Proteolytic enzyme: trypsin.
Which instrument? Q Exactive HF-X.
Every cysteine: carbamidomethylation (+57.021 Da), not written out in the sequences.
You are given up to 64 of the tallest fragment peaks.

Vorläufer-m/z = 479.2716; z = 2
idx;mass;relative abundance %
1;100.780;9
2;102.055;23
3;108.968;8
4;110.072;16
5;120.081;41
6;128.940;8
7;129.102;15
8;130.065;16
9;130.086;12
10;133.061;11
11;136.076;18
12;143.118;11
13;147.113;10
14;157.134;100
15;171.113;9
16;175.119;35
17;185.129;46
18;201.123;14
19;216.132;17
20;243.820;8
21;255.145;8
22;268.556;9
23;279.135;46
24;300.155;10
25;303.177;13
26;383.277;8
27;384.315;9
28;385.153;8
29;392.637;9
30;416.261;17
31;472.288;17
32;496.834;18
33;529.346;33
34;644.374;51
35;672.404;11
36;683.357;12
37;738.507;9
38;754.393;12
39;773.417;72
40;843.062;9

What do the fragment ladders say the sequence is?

The 2+ precursor ion, m/z 479.2716, has neutral mass 956.529 Da.

y fragments, read from the C-terminus, starting with one water and one proton (19.018):
y1 175.119: +156.101 = R
y2 303.177: +128.058 = Q
y3 416.261: +113.084 = L/I
y4 529.346: +113.085 = L/I
y5 644.374: +115.028 = D
y6 773.417: +129.043 = E
Gap from the last y ion to MH+: 184.12 = perhaps A + L/I (order unknown)

Result: <gap 184.12>EDLLQR, incomplete where a mass is shown. Read L as L or I.

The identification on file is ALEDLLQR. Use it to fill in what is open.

184.12: AL, 184.121 by calculation
The peptide's calculated mass is 956.529 Da.

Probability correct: 0.99
Fragment matches: 157.134 (a2), 773.417 (y6), 644.374 (y5), 185.129 (b2), 175.119 (y1), 529.346 (y4), 102.055 (imm E), 416.261 (y3), 303.177 (y2)